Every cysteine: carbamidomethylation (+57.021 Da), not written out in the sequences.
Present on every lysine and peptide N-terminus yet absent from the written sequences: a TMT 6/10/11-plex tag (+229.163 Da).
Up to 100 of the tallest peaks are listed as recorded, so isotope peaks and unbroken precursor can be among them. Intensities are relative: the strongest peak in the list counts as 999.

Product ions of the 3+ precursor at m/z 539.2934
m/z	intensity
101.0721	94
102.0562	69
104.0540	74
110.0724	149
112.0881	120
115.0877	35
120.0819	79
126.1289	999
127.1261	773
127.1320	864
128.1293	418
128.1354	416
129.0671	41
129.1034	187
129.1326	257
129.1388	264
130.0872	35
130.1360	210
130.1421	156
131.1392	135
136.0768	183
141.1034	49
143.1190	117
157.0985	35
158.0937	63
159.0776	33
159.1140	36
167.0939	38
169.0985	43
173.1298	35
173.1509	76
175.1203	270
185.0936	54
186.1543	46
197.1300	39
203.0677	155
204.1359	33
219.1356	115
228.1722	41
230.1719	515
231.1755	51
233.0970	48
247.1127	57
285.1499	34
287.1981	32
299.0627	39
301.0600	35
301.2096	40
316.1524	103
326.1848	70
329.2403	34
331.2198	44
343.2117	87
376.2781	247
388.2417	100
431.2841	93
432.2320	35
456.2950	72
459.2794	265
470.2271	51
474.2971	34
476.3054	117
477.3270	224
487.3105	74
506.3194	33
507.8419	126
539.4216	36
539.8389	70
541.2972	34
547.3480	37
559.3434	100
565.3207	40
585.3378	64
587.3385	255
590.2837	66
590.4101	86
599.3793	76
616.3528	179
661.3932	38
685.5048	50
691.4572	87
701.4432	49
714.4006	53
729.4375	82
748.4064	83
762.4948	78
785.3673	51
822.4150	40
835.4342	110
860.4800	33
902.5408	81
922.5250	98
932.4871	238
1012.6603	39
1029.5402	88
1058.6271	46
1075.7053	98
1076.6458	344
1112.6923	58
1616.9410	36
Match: TGAQPPSYELPAR, 0.99
Modified residues: only the fixed ones | Elemental formula: C69[13C]4H115N18[15N]O22 | Calculated mass: 1614.8569 Da | Mass error: +0.9 ppm | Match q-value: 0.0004 | Precursor neutral mass: 1614.858 Da
Identified fragments:
y_1: 175.1203
y_3: 343.2117
y_4: 456.2950
y_5: 585.3378
y_6: 748.4064
y_7: 835.4342
y_8: 932.4871
y_9: 1029.5402
b_1: 331.2198
b_2: 388.2417
b_3: 459.2794
b_4: 587.3385
y_1-NH3: 158.0937
y_3-NH3: 326.1848
a_3: 431.2841
a_4: 559.3434
int(PSYEL): 590.2837
imm Q: 101.0721
imm E: 102.0562
imm R-NH3: 112.0881
imm Y: 136.0768
cleaved tag: 230.1719
tag reporter: 126.1289
tag reporter: 127.1261
tag reporter: 127.1320
tag reporter: 128.1293
tag reporter: 128.1354
tag reporter: 129.1326
tag reporter: 129.1388
tag reporter: 130.1360
tag reporter: 130.1421
tag reporter: 131.1392
cleaved tag 13C: 231.1755

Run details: Sampled organism(s): Cupriavidus necator H16. Recorded for this sample: strain: H16; material: cells. Cleaved with trypsin. The measurements were made on Q Exactive. Fragment m/z values are singly charged equivalents where a charge could be assigned, and as recorded otherwise.